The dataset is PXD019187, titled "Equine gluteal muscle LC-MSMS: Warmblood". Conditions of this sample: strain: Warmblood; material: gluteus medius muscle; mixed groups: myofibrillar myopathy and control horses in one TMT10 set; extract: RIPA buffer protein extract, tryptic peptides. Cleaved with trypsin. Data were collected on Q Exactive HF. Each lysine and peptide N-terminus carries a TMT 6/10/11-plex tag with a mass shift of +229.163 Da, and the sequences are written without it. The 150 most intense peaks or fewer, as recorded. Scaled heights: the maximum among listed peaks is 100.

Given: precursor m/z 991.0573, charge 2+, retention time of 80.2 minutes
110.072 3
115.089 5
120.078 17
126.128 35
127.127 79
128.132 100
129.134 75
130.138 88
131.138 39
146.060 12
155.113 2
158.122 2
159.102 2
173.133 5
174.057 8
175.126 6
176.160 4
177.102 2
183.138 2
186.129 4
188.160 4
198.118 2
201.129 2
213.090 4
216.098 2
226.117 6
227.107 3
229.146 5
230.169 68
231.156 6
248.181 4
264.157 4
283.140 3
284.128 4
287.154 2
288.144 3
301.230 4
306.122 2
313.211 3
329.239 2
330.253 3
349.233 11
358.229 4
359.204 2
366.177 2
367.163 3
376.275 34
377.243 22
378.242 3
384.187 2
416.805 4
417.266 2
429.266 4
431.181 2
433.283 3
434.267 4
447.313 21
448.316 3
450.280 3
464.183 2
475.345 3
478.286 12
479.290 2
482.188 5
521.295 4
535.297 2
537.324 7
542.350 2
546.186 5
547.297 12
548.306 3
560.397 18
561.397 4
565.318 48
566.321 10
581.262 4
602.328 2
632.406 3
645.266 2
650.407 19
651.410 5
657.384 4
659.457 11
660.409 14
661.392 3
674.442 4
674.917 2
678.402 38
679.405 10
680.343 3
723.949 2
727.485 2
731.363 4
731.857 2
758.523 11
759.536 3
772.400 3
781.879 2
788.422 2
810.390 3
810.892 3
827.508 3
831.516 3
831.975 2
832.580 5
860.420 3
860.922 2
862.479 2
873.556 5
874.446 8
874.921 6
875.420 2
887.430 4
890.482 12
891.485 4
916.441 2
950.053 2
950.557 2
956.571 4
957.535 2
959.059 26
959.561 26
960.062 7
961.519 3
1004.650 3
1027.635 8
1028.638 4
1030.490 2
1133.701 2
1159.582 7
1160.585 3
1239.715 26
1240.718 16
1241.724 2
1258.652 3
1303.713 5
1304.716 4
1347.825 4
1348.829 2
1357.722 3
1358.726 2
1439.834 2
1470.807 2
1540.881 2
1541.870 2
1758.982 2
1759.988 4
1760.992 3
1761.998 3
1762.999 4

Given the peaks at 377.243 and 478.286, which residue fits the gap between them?
The gap comes to 101.043. The residue that fits is threonine (T), residue mass 101.048.

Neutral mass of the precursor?
1980.100 Da. Working: subtract the proton mass 1.00728 from the m/z, then multiply by 2.

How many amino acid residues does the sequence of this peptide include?
Length: 14 residues.

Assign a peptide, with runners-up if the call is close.
FTSIPDAM[+15.9949]DVVLAK (confidence 0.99)

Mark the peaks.
m/z 126.128: reporter ion
m/z 127.127: reporter ion
m/z 128.132: reporter ion
m/z 129.134: reporter ion
m/z 130.138: reporter ion
m/z 131.138: reporter ion
m/z 230.169: tag ion
m/z 376.275: y1
m/z 377.243: b1
m/z 447.313: y2
m/z 448.316: y2 M+1
m/z 478.286: b2
m/z 479.290: b2 M+1
m/z 537.324: a3
m/z 546.186: int(PDAM[+15.9949]D)
m/z 560.397: y3
m/z 561.397: y3 M+1
m/z 565.318: b3
m/z 566.321: b3 M+1
m/z 650.407: a4
m/z 651.410: a4 M+1
m/z 678.402: b4
m/z 679.405: b4 M+1
m/z 873.556: y6
m/z 890.482: b6
m/z 891.485: b6 M+1
m/z 959.059: parent-CH4SO^2
m/z 959.561: parent-CH4SO^2 M+1
m/z 960.062: parent-CH4SO^2 M+2
m/z 961.519: b7
m/z 1027.635: y8-CH4SO
m/z 1028.638: y8-CH4SO M+1
m/z 1159.582: b9-CH4SO
m/z 1160.585: b9-CH4SO M+1
m/z 1239.715: y10-CH4SO
m/z 1240.718: y10-CH4SO M+1
m/z 1241.724: y10-CH4SO M+2
m/z 1258.652: b10-CH4SO
m/z 1303.713: y10
m/z 1304.716: y10 M+1
m/z 1357.722: b11-CH4SO
m/z 1358.726: b11-CH4SO M+1
m/z 1439.834: y12-CH4SO
m/z 1470.807: b12-CH4SO
m/z 1540.881: y13-CH4SO

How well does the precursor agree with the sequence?
-0.4 ppm, based on a calculated m/z of 991.0576.

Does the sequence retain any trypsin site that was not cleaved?
Zero.

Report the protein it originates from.
Nebulin (NEB, F6U1P4), residues 2452 to 2465.